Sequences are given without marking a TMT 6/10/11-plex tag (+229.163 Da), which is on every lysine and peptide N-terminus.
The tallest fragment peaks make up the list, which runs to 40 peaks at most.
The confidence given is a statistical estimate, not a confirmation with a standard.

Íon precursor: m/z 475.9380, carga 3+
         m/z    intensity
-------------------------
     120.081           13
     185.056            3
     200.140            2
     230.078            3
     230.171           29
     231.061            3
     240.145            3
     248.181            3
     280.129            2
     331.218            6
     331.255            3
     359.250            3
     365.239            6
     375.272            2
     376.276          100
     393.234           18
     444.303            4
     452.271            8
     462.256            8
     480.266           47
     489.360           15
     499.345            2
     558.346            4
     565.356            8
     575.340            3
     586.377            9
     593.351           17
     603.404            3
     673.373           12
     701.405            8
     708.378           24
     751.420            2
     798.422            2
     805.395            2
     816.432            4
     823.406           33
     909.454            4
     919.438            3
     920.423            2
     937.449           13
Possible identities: {"YSLDDNIK": "99%"}
PTMs: only the fixed ones | Theoretical neutral mass: 1424.7917 Da | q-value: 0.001 | Source protein: Endophilin-A (EndoA, Q8T390) | Residues: 130-137 | Protein's organism: Drosophila melanogaster | Observed mass: 1424.792 Da | Residues the ladder does not order: none
Labelled peaks: 376.28 y1; 489.36 y2; 603.40 y3; 393.23 b1; 480.27 b2; 593.35 b3; 708.38 b4; 823.41 b5; 937.45 b6; 359.25 y1-17; 586.38 y3-17; 701.41 y4-17; 816.43 y5-17; 462.26 b2-18; 575.34 b3-18; 805.40 b5-18; 919.44 b6-18; 920.42 b6-17; 365.24 a1; 452.27 a2; 565.36 a3; 909.45 a6; 230.08 int. DN; 231.06 int. DD; 230.17 whole tag

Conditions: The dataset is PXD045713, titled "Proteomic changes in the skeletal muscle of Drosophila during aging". Species: Drosophila melanogaster. The sample was digested using trypsin. The instrument was Orbitrap Fusion, and the fragmentation method was HCD.